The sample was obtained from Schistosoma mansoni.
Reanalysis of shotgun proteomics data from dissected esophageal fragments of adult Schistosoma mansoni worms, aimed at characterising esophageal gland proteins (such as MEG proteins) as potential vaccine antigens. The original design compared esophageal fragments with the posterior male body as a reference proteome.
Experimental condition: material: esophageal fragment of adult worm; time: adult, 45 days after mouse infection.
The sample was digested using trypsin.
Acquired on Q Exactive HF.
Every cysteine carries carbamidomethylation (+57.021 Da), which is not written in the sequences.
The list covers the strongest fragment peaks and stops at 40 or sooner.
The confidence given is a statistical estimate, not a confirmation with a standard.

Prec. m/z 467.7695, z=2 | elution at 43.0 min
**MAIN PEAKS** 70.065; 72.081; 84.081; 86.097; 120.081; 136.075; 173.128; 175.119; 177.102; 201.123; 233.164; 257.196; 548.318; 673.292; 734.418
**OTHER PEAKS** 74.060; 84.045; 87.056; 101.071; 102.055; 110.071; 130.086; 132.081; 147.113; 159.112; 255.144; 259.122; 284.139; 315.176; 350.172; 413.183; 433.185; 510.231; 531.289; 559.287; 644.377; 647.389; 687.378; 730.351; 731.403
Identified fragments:
* 70.065 = immonium P
* 72.081 = immonium V
* 74.060 = a1
* 86.097 = immonium L/I
* 136.075 = immonium Y
* 173.128 = a2
* 175.119 = y1
* 201.123 = b2
* 255.144 = y2-NH3
* 350.172 = internal SVY
* 531.289 = y4-NH3
* 548.318 = y4
* 647.389 = y5
* 734.418 = y6
Candidate: TVSVYLPR (confidence 0.98)
PTMs: none
Protein: Formin binding protein and related proteins (A0A3Q0KHD4)
Order taken from the database: T1-V2, Y5-P7